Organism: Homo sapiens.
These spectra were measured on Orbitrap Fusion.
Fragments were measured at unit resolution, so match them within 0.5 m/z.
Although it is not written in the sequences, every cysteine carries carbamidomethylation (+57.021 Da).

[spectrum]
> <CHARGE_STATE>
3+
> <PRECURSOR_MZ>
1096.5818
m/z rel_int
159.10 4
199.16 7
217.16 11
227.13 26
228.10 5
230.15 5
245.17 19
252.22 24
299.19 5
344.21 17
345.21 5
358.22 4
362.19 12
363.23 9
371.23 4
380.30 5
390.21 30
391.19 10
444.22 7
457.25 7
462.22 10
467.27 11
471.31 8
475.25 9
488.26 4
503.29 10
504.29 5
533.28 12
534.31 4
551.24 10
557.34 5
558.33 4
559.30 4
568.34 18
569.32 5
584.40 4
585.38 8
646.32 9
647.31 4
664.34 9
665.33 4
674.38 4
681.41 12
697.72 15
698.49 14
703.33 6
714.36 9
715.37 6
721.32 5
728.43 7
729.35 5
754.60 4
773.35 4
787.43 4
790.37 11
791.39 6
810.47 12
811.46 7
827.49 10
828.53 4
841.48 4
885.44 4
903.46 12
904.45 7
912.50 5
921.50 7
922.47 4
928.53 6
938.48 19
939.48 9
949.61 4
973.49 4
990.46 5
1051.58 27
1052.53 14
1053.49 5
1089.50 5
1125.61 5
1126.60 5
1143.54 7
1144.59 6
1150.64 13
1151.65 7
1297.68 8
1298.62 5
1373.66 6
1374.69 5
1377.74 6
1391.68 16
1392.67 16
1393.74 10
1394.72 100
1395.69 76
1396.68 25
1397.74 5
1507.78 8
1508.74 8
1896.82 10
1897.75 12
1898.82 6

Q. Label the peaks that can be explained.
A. y2 at 252.22 | y3 at 380.30 | y4 at 467.27 | y5 at 568.34 | y6 at 681.41 | y7 at 810.47 | y8 at 938.48 | y9 at 1051.58 | y10 at 1150.64 | y11 at 1297.68 | y12 at 1394.72 | y13 at 1507.78 | y13 2+ at 754.60 | b2 at 159.10 | b3 at 230.15 | b6 at 551.24 | b7 at 664.34 | b8 at 721.32 | b15 at 1391.68 | y3-H2O at 362.19 | y12-NH3 at 1377.74 | b4-H2O at 299.19 | b5-H2O at 462.22 | b6-H2O at 533.28 | b7-H2O at 646.32 | b8-H2O at 703.33 | b9-H2O at 790.37 | b10-H2O at 903.46 | b11-H2O at 990.46 | b12-H2O at 1089.50 | b15-H2O at 1373.66 | b6-H2O 13C at 534.31 | y5 13C at 569.32 | b7-H2O 13C at 647.31 | b7 13C at 665.33 | b9-H2O 13C at 791.39 | y7 13C at 811.46 | b10-H2O 13C at 904.45 | y8 13C at 939.48 | y9 13C at 1052.53 | y10 13C at 1151.65 | y11 13C at 1298.62 | b15 13C at 1392.67 | y12 13C at 1395.69 | y13 13C at 1508.74

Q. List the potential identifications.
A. SAASYALGSISVGNLPEYLPFVLQEITSQPK(+8.01) (prob. 99%)

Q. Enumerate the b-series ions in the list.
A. b2, b3, b6, b7, b8 and b15.

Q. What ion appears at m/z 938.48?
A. Ion: y8. m/z: 938.48. Corresponds to the last 8 residues (QEITSQPK), charge 1+.